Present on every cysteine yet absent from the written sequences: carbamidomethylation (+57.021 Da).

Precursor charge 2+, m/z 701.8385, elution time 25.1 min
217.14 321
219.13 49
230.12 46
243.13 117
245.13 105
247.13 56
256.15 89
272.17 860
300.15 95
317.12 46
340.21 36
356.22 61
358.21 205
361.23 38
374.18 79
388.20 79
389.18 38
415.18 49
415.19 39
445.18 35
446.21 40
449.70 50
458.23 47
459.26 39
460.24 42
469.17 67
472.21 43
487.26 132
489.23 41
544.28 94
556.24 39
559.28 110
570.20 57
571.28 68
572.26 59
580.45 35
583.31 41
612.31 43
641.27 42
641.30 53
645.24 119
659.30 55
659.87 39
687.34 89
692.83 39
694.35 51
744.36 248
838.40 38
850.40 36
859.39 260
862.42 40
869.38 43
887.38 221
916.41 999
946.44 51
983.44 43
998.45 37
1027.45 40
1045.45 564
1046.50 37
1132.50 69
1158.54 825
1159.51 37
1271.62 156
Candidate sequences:
- MIIEGDGQTADPR - 99%
Modifications: none
Chemical formula: C57H95N17O22S
Precursor error: +4.7 ppm
Explained intensity: 71%
Cleavages seen: 10 of 12
Source protein: Localization factor PodJL (podJ, B8GXA0)
Location: 38-50
Protein's organism: Caulobacter vibrioides
Order taken from the database: A10-D11, P12-R13
Annotation:
y2: 272.17
y4: 458.23
y5: 559.28
y6: 687.34
y7: 744.36
y8: 859.39
y9: 916.41
y10: 1045.45
y11: 1158.54
y12: 1271.62
b2: 245.13
b3: 358.21
b4: 487.26
b5: 544.28
b6: 659.30
y9-H2O++: 449.70
y10-H2O: 1027.45
b3-H2O: 340.21
b10-H2O: 998.45
a2: 217.14
a4: 459.26
p-H2O++: 692.83
int. IEG: 300.15
int. IIE: 356.22
int. IEGD: 415.18

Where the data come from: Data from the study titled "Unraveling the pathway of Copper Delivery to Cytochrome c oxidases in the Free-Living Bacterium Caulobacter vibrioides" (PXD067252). This sample is of Caulobacter vibrioides NA1000 origin. Recorded for this sample: strain: NA1000; material: whole cells. Proteins were subjected to digestion with trypsin. These spectra were measured on timsTOF Pro.